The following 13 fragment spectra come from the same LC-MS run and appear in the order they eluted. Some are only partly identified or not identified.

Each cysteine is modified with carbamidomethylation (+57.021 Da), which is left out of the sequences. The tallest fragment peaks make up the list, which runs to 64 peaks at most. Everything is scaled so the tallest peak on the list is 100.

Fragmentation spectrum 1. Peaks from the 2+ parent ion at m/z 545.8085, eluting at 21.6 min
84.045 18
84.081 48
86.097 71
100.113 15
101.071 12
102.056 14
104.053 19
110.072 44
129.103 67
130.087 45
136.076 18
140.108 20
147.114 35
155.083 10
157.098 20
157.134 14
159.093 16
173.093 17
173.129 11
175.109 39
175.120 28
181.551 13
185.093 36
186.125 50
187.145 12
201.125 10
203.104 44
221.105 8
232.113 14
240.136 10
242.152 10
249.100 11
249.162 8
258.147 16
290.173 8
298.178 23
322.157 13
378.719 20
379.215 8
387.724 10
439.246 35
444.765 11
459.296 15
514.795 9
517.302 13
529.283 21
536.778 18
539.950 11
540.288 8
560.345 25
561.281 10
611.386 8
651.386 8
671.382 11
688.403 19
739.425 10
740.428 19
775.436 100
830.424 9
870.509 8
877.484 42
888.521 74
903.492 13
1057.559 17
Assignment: TTLSQTK(prop)QK [90%]
Monoisotopic mass: 1089.6030 Da; Matched intensity: 53%
Fragment assignments: 147.114 = y1 | 459.296 = y3 | 560.345 = y4 | 688.403 = y5 | 775.436 = y6 | 888.521 = y7 | 444.765 = y7++ | 203.104 = b2 | 129.103 = y1-H2O | 130.087 = y1-NH3 | 258.147 = y2-NH3 | 671.382 = y5-NH3 | 379.215 = y6-H2O++ | 870.509 = y7-H2O | 185.093 = b2-H2O | 298.178 = b3-H2O | 175.109 = a2 | 173.129 = int LS-CO | 201.125 = int LS | 84.045 = Imm-Q-NH3 | 84.081 = Imm-K-NH3 | 86.097 = Imm-L/I | 101.071 = Imm-Q

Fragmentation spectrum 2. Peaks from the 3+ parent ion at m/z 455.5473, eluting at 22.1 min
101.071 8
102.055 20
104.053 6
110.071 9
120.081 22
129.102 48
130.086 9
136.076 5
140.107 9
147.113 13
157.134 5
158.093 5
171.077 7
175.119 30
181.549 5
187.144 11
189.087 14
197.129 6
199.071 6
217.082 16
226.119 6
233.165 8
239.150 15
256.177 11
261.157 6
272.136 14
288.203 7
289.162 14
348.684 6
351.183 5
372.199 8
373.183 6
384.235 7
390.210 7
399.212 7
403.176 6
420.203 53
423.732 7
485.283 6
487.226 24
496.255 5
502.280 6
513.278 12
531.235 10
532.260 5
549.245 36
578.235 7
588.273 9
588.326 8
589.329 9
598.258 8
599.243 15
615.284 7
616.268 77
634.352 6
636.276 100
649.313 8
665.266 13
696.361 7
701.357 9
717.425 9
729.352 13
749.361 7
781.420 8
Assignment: N(deam)TRNEISEMNR [80%]; or NTRN(deam)EISEMNR [15%]
Too few site-determining ions to place the modification firmly.
Fragment assignments (first sequence): 175.119 = y1 | 289.162 = y2 | 420.203 = y3 | 549.245 = y4 | 636.276 = y5 | 749.361 = y6 | 217.082 = b2 | 373.183 = b3 | 487.226 = b4 | 616.268 = b5 | 729.352 = b6 | 158.093 = y1-NH3 | 272.136 = y2-NH3 | 403.176 = y3-NH3 | 531.235 = y4-H2O | 199.071 = b2-H2O | 598.258 = b5-H2O | 599.243 = b5-NH3 | 189.087 = a2 | 588.273 = a5 | 701.357 = a6 | 372.199 = int TRN | 513.278 = int RNEI | 102.055 = Imm-E | 104.053 = Imm-M

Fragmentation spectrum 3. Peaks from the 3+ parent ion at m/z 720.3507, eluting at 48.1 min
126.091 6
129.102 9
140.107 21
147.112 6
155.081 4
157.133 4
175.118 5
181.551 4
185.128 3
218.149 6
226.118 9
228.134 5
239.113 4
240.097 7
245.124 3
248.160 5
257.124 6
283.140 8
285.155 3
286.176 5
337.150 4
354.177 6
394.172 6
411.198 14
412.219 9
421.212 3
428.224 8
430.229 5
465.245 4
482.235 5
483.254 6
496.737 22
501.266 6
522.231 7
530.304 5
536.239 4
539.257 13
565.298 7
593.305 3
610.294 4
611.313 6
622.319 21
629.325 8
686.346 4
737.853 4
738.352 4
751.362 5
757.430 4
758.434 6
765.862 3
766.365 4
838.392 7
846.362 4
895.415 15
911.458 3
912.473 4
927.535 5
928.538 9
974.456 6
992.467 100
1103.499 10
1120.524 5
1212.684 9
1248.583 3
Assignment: GSTK(prop)AQGPQQQPGSEGPSYAK [90%]
Monoisotopic mass: 2158.0291 Da; Matched intensity: 65%
Fragment assignments: 147.112 = y1 | 218.149 = y2 | 565.298 = y5 | 622.319 = y6 | 751.362 = y7 | 838.392 = y8 | 895.415 = y9 | 992.467 = y10 | 496.737 = y10++ | 1120.524 = y11 | 1248.583 = y12 | 765.862 = y15++ | 430.229 = b4 | 501.266 = b5 | 629.325 = b6 | 686.346 = b7 | 911.458 = b9 | 129.102 = y1-H2O | 974.456 = y10-H2O | 1103.499 = y11-NH3 | 412.219 = b4-H2O | 483.254 = b5-H2O | 611.313 = b6-H2O | 766.365 = b8-NH3 | 155.081 = int GP | 226.118 = int PQ | 257.124 = int QQ | 283.140 = int QGP | 286.176 = int TK(prop) | 354.177 = int PQQ | 411.198 = int QGPQ | 482.235 = int PQQQ

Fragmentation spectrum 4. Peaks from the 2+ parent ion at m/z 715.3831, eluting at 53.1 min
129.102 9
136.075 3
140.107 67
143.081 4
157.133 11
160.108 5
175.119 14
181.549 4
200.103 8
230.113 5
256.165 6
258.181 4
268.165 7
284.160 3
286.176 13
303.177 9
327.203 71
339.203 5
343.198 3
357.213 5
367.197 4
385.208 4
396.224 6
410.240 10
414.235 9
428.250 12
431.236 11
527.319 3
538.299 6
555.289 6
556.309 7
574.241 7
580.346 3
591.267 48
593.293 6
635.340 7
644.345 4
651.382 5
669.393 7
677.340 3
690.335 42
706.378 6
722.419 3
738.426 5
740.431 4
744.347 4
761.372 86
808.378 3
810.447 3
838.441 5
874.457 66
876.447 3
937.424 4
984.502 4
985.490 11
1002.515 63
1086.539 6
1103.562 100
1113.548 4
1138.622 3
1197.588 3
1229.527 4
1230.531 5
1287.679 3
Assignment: AAK(prop)TQLAVCQQR [90%]
Monoisotopic mass: 1428.7507 Da; Matched intensity: 79%
Fragment assignments: 175.119 = y1 | 303.177 = y2 | 431.236 = y3 | 591.267 = y4 | 690.335 = y5 | 761.372 = y6 | 874.457 = y7 | 1002.515 = y8 | 1103.562 = y9 | 1287.679 = y10 | 644.345 = y10++ | 143.081 = b2 | 327.203 = b3 | 428.250 = b4 | 556.309 = b5 | 669.393 = b6 | 740.431 = b7 | 574.241 = y4-NH3 | 744.347 = y6-NH3 | 985.490 = y8-NH3 | 1086.539 = y9-NH3 | 635.340 = y10-H2O++ | 410.240 = b4-H2O | 538.299 = b5-H2O | 651.382 = b6-H2O | 722.419 = b7-H2O | 555.289 = b10-H2O++ | 706.378 = precursor-H2O++ | 230.113 = int TQ | 256.165 = int AK(prop) | 258.181 = int K(prop)T-CO | 268.165 = int K(prop)T-H2O | 286.176 = int K(prop)T | 339.203 = int AK(prop)T-H2O | 343.198 = int TQL | 357.213 = int AK(prop)T | 396.224 = int K(prop)TQ-H2O | 414.235 = int K(prop)TQ | 527.319 = int K(prop)TQL

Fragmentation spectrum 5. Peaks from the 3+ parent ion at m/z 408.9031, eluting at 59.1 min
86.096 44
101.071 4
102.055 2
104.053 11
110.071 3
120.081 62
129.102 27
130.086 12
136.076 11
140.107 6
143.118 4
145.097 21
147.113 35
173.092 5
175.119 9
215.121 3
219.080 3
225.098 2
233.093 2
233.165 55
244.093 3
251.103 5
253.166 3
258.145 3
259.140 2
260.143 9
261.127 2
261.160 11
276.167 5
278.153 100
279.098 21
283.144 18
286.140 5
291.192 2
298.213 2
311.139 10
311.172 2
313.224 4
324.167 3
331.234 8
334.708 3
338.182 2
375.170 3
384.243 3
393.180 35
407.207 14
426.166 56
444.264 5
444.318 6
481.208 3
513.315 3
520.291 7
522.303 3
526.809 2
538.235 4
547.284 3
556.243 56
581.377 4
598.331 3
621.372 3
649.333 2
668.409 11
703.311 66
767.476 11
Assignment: TADGIVSHLK(prop)K [90%]
Monoisotopic mass: 1223.6874 Da; Matched intensity: 26%
Fragment assignments: 147.113 = y1 | 331.234 = y2 | 444.318 = y3 | 581.377 = y4 | 291.192 = y4++ | 668.409 = y5 | 334.708 = y5++ | 767.476 = y6 | 384.243 = y6++ | 526.809 = y9++ | 173.092 = b2 | 129.102 = y1-H2O | 130.086 = y1-NH3 | 313.224 = y2-H2O | 145.097 = a2 | 244.093 = int ADG | 286.140 = int DGI | 324.167 = int VSH | 338.182 = int SHL | 522.303 = int SHLK(prop) | 86.096 = Imm-L/I | 110.071 = Imm-H

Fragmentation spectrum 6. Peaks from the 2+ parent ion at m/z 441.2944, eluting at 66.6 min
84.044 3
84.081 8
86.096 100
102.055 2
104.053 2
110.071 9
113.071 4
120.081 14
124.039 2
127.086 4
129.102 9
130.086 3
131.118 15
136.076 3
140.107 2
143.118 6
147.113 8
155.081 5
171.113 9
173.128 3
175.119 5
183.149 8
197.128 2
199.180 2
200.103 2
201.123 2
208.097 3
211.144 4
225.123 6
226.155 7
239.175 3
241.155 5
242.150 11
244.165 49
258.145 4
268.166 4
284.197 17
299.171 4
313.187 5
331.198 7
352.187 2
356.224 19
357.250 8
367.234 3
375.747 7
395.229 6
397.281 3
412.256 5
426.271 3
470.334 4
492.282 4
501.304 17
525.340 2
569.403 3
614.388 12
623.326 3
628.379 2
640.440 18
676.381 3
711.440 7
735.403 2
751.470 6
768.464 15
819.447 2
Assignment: QIK(prop)VIPK [90%]
Monoisotopic mass: 880.5746 Da; Matched intensity: 46%
Fragment assignments: 147.113 = y1 | 244.165 = y2 | 357.250 = y3 | 640.440 = y5 | 242.150 = b2 | 426.271 = b3 | 525.340 = b4 | 129.102 = y1-H2O | 130.086 = y1-NH3 | 226.155 = y2-H2O | 225.123 = b2-NH3 | 397.281 = int IK(prop)V | 84.044 = Imm-Q-NH3 | 84.081 = Imm-K-NH3 | 86.096 = Imm-L/I

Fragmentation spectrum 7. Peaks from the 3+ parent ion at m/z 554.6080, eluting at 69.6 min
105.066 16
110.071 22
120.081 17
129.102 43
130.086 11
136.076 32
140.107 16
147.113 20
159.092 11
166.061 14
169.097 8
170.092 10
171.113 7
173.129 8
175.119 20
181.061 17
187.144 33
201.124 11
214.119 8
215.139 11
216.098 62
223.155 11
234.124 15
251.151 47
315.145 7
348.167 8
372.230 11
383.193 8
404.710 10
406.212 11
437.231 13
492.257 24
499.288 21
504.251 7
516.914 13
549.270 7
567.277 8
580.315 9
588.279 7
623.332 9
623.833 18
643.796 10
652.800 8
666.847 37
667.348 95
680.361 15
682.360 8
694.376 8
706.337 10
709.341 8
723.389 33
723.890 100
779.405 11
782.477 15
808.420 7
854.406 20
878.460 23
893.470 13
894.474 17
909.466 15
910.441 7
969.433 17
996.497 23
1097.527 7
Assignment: LHWQKN(deam)GDYLCVK [99%]
Monoisotopic mass: 1660.8032 Da; Matched intensity: 28%
Fragment assignments: 147.113 = y1 | 406.212 = y3 | 682.360 = y5 | 854.406 = y7 | 969.433 = y8 | 1097.527 = y9 | 549.270 = y9++ | 706.337 = y11++ | 516.914 = y12+++ | 251.151 = b2 | 437.231 = b3 | 808.420 = b6 | 404.710 = b6++ | 129.102 = y1-H2O | 130.086 = y1-NH3 | 223.155 = a2 | 110.071 = Imm-H | 136.076 = Imm-Y | 159.092 = Imm-W

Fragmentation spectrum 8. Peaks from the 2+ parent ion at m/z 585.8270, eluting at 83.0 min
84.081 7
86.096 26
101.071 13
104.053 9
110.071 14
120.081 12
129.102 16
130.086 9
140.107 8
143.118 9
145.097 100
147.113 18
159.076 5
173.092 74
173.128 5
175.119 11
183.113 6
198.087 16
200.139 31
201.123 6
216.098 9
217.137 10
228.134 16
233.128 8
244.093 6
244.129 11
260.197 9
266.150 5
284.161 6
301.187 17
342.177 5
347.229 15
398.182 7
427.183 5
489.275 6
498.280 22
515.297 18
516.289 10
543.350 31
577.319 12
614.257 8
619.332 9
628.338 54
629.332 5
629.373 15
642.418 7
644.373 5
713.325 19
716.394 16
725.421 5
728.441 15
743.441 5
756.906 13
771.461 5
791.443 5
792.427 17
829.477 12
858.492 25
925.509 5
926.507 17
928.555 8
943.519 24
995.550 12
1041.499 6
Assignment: NLNLEEK(prop)VR [60%]
Fragment assignments: 175.119 = y1 | 716.394 = y5 | 829.477 = y6 | 943.519 = y7 | 228.134 = b2 | 342.177 = b3 | 925.509 = y7-H2O | 200.139 = a2 | 577.319 = precursor-NH3++ | 86.096 = Imm-L/I

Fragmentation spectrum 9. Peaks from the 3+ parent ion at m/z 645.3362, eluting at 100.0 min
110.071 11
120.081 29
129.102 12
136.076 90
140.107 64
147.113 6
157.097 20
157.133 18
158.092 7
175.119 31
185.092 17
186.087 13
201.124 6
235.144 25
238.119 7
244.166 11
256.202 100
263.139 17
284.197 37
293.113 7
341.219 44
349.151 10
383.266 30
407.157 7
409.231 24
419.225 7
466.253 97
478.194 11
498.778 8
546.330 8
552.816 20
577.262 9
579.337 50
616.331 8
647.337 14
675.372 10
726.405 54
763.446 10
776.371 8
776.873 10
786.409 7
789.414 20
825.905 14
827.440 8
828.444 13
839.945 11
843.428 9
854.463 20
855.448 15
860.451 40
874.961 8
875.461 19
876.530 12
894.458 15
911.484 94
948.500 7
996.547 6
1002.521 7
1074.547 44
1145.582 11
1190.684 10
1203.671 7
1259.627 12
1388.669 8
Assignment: (prop)-KVVYENAYGQFIGPHR [50%]; or K(prop)VVYENAYGQFIGPHR [35%]
Too few site-determining ions to place the modification firmly.
Fragment assignments (first sequence): 175.119 = y1 | 409.231 = y3 | 466.253 = y4 | 579.337 = y5 | 726.405 = y6 | 854.463 = y7 | 911.484 = y8 | 1074.547 = y9 | 1145.582 = y10 | 1259.627 = y11 | 1388.669 = y12 | 776.371 = y13++ | 825.905 = y14++ | 284.197 = b2 | 383.266 = b3 | 546.330 = b4 | 675.372 = b5 | 789.414 = b6 | 860.451 = b7 | 158.092 = y1-NH3 | 419.225 = y7-NH3++ | 894.458 = y8-NH3 | 843.428 = b7-NH3 | 157.133 = a1 | 256.202 = a2 | 186.087 = int NA | 235.144 = int VY-CO | 263.139 = int VY | 293.113 = int YE | 349.151 = int NAY | 407.157 = int YEN | 478.194 = int YENA | 110.071 = Imm-H | 120.081 = Imm-F | 136.076 = Imm-Y | 776.873 = y13++ isotope

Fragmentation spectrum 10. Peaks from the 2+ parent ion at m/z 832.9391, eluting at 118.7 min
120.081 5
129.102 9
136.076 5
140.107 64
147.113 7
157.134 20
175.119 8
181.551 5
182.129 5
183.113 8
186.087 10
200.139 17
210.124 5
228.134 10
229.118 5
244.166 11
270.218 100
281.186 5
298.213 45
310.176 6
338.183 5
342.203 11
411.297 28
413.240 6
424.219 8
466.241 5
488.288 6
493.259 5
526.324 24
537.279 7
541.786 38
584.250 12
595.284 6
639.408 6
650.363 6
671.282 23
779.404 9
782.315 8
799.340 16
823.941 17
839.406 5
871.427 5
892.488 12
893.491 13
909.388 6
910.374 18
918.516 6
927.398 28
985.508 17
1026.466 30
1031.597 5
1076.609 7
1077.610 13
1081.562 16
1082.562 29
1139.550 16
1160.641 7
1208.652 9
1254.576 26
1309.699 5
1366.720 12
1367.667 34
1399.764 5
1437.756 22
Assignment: K(prop)LLDLVQQSCNYK [90%]
Monoisotopic mass: 1663.8603 Da; Matched intensity: 55%
Fragment assignments: 147.113 = y1 | 310.176 = y2 | 424.219 = y3 | 584.250 = y4 | 671.282 = y5 | 799.340 = y6 | 927.398 = y7 | 1026.466 = y8 | 1139.550 = y9 | 1254.576 = y10 | 1367.667 = y11 | 298.213 = b2 | 411.297 = b3 | 526.324 = b4 | 639.408 = b5 | 129.102 = y1-H2O | 782.315 = y6-NH3 | 909.388 = y7-H2O | 910.374 = y7-NH3 | 281.186 = b2-NH3 | 157.134 = a1 | 270.218 = a2 | 200.139 = int VQ-CO | 228.134 = int VQ | 229.118 = int LD | 342.203 = int LLD | 136.076 = Imm-Y

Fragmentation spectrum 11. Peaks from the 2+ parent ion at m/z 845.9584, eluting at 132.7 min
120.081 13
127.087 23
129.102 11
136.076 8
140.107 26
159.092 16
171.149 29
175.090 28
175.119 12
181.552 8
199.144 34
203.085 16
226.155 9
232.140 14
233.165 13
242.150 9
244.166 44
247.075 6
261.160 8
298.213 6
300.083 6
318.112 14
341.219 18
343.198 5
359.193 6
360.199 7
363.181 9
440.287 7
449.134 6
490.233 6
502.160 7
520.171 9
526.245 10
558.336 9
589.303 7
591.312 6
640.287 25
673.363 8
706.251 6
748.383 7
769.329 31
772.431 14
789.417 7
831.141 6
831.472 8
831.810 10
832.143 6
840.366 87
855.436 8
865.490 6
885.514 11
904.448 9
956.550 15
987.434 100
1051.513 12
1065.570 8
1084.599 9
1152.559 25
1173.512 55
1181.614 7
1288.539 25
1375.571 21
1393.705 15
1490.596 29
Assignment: VVVGK(prop)TFDSIVMDPK [90%]
Monoisotopic mass: 1689.9011 Da; Matched intensity: 26%
Fragment assignments: 244.166 = y2 | 359.193 = y3 | 490.233 = y4 | 589.303 = y5 | 789.417 = y7 | 904.448 = y8 | 1051.513 = y9 | 1152.559 = y10 | 1393.705 = y12 | 199.144 = b2 | 298.213 = b3 | 129.102 = y1-H2O | 226.155 = y2-H2O | 1084.599 = b10-H2O | 171.149 = a2 | 341.219 = int VGK(prop) | 343.198 = int GK(prop)T | 440.287 = int VVGK(prop) | 120.081 = Imm-F

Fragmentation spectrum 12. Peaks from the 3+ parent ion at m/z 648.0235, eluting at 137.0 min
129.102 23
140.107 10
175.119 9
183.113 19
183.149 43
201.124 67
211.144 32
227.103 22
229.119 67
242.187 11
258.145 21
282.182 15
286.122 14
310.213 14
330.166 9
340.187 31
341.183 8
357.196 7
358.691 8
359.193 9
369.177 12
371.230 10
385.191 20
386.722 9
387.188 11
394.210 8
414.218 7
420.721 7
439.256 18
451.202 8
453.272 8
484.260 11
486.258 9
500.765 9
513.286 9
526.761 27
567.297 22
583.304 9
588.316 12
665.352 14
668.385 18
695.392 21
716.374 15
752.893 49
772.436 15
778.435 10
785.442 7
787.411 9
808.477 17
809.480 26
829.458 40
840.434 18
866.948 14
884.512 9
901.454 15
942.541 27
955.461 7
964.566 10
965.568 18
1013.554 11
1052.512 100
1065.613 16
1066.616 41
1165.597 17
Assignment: K(prop)QFGAQANVIGPWIQTK [35%]
Fragment assignments: 772.436 = y6 | 386.722 = y6++ | 829.458 = y7 | 942.541 = y8 | 588.316 = b5 | 716.374 = b6 | 358.691 = b6++ | 787.411 = b7 | 394.210 = b7++ | 901.454 = b8 | 500.765 = b9++ | 129.102 = y1-H2O | 359.193 = y3-NH3

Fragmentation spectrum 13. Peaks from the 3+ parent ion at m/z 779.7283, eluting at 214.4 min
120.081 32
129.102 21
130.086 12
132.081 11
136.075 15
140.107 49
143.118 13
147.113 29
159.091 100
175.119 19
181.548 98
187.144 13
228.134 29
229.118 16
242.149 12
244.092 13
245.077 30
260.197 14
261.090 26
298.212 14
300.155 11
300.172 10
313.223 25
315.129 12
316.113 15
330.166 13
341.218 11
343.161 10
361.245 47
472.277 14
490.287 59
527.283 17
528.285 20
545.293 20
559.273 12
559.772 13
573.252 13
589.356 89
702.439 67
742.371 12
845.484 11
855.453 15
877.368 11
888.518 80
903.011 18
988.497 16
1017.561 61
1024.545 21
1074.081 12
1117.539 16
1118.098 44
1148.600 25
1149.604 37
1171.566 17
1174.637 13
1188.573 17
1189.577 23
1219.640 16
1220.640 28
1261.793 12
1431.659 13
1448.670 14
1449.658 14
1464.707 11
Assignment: TSATK(prop)GTGLDEAMEWLVETLK isolated at M+1 [90%]
Monoisotopic mass: 2335.1617 Da; Matched intensity: 64%
Fragment assignments: 147.113 = y1 | 260.197 = y2 | 361.245 = y3 | 490.287 = y4 | 589.356 = y5 | 702.439 = y6 | 888.518 = y7 | 1017.561 = y8 | 1148.600 = y9 | 1219.640 = y10 | 545.293 = b5 | 988.497 = b10 | 1117.539 = b11 | 559.273 = b11++ | 1188.573 = b12 | 1448.670 = b14 | 129.102 = y1-H2O | 130.086 = y1-NH3 | 472.277 = y4-H2O | 343.161 = b4-H2O | 527.283 = b5-H2O | 742.371 = b8-H2O | 855.453 = b9-H2O | 229.118 = int LD | 242.149 = int K(prop)G | 245.077 = int DE | 261.090 = int ME | 300.172 = int WL | 316.113 = int DEA | 330.166 = int VET | 528.285 = int EWLV | 159.091 = Imm-W | 559.772 = b11++ isotope | 1149.604 = y9 isotope | 1189.577 = b12 isotope | 1220.640 = y10 isotope

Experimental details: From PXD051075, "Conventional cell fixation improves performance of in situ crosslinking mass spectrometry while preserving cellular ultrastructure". Species in the dataset: Escherichia coli and Homo sapiens. Sample details: strain: A549; material: cells; treatment: no fixation; dose: 1 mM labeling reagent; time: 30 min labeling; medium: Ham's F-12K with 10% FBS. Proteins were subjected to digestion with trypsin. The instrument was Orbitrap Eclipse, and the fragmentation method was HCD.